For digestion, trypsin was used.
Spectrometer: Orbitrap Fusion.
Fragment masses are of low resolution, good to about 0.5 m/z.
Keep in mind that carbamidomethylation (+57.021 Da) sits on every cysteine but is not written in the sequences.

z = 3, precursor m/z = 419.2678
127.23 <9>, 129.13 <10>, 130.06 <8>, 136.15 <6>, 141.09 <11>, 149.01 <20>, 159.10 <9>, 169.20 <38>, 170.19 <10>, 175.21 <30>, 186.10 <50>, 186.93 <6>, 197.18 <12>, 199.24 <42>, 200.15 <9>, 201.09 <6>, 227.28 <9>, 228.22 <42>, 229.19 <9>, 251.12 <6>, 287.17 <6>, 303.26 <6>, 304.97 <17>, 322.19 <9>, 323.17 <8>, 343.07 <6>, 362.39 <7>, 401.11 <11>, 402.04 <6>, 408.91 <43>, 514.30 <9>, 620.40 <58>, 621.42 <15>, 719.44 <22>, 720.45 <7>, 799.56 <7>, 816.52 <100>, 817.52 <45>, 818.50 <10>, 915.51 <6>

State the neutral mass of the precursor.
The neutral mass is 1254.782 Da, from (m/z − 1.00728) × 3.

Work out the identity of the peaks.
175.21 y1, 199.24 a2, 227.28 b2, 303.26 y2, 408.91 y7++, 620.40 y5, 621.42 y5 isotope, 719.44 y6, 720.45 y6 isotope, 799.56 y7-NH3, 816.52 y7, 817.52 y7 isotope, 915.51 y8

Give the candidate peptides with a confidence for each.
* ILNVPVGFLKR 99%

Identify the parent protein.
GMP synthase [glutamine-hydrolyzing] (At1g63660, Q9CAD1), residues 398 to 408 (other genes whose proteins hold it: 3).